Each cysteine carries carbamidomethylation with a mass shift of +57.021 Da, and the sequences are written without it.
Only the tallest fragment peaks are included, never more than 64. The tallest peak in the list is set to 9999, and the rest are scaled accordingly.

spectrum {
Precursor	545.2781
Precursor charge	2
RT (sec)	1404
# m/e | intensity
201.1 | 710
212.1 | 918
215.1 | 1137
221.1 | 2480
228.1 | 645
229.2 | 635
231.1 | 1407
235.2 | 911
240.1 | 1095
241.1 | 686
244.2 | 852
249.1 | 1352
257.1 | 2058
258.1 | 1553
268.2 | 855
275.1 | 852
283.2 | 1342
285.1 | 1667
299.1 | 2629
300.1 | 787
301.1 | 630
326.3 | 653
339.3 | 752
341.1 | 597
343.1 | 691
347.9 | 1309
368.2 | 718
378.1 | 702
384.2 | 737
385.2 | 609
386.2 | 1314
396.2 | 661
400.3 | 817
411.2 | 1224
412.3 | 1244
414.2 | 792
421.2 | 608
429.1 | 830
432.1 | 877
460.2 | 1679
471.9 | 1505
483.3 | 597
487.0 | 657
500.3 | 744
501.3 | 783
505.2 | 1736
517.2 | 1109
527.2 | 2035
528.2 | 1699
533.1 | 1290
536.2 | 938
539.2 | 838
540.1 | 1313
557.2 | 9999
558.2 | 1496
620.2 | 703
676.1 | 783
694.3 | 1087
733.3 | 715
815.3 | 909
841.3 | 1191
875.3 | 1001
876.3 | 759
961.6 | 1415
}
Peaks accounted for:
  275.1 y2
  460.2 y4
  557.2 y5
  694.3 y6
  841.3 y7
  421.2 y7^2+
  471.9 y8^2+
  249.1 b2
  396.2 b3
  533.1 b4
  815.3 b7
  257.1 y2-H2O
  378.1 b3-H2O
  221.1 a2
  368.2 a3
  505.2 a4
  536.2 parent-H2O^2+
  558.2 y5 13C
Top candidate: FTFHPGQQK 0.99
Modified residues: none
Formula: C51H72N14O13
Share of listed intensity explained: 40%
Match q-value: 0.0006
Protein match: Uncharacterized protein YlaI (ylaI, O07633)
Protein's organism: Bacillus subtilis
Neutral mass: 1088.542 Da
Residues the ladder does not order: G6-Q7, Q8-K9

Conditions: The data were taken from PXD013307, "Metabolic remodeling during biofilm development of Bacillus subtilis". Organism(s): Bacillus subtilis subsp. subtilis NCIB 3610 = ATCC 6051 = DSM 10. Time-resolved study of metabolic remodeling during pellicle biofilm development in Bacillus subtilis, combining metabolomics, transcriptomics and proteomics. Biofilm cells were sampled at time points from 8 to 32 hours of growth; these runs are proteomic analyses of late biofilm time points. Sample details: strain: NCIB 3610; material: pellicle biofilm cells; time: 32 h. Proteins were digested with trypsin. Fragmentation: HCD. Fragment masses are of low resolution, good to about 0.5 m/z.